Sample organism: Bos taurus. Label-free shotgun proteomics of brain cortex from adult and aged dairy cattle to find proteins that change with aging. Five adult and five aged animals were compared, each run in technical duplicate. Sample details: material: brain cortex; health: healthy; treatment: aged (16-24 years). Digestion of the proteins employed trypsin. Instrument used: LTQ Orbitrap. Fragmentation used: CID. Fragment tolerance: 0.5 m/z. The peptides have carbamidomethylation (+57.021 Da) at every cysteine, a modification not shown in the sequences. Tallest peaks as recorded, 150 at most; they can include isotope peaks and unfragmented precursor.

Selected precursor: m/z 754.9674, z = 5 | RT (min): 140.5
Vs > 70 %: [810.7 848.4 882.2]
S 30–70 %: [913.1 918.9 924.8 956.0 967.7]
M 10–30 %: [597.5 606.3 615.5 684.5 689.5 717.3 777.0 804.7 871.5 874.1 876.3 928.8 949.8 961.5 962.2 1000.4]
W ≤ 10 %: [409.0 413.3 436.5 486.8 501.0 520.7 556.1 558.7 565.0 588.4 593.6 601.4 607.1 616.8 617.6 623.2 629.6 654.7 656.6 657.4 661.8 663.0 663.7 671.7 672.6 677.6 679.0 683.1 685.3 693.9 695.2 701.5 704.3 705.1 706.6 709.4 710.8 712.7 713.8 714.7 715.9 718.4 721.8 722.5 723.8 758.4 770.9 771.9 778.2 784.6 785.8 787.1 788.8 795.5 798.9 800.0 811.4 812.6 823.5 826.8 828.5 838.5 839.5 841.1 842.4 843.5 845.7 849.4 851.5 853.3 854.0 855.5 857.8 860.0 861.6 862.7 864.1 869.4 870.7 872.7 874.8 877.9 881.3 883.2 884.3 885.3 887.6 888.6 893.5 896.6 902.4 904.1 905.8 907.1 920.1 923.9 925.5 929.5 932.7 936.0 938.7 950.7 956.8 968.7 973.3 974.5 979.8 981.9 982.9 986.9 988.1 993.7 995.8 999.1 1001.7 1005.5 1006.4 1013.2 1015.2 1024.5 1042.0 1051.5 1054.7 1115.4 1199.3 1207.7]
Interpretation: IGHSYAEIEQTITLDHSEGFSVLQEELCTAQHK - confident, 99%
Modified residues: only the fixed ones
Molecular formula: C163H252N44O57S
Calculated mass: 3769.7894 Da
Error: +3.0 ppm
Bond coverage: 8 of 32
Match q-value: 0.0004
Source protein: Ankyrin 2 (ANK2, A0AAA9T728)
Location: 3704-3736
Taxon: Bos taurus
Residues whose order the peaks leave open: I1-E7, L14-E18, G19-K33
Matched peaks: 848.4 (y(22)+++), 810.7 (y(21)+++), 882.2 (y(23)+++), 924.8 (y(24)+++), 967.7 (y(25)+++), 615.5 (b(11)++), 871.5 (b(8)), 874.1 (y(15)++), 777.0 (y(20)+++), 1000.4 (b(9)), 565.0 (b(10)++), 436.5 (b(8)++), 758.4 (b(7))